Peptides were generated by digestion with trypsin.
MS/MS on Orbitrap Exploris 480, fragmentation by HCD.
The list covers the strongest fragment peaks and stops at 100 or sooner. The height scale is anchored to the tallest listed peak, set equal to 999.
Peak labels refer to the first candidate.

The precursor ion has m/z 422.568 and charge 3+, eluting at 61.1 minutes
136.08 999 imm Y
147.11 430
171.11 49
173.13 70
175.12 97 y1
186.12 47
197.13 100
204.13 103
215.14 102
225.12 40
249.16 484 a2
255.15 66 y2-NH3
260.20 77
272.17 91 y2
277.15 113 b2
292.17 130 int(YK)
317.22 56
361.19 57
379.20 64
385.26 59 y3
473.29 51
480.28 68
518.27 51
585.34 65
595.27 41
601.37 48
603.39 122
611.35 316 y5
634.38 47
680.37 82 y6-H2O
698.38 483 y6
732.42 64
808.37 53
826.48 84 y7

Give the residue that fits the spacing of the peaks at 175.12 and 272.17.
The gap is 97.05, which matches proline (P), residue mass 97.05.

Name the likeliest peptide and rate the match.
YIYKSPELPR (0.99)

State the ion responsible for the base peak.
m/z 136.08 is labelled imm Y, which refers to the immonium ion of tyrosine.

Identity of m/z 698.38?
m/z 698.38 is y6: the last 6 residues (SPELPR), charge 1+.

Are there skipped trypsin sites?
1 altogether: after K4.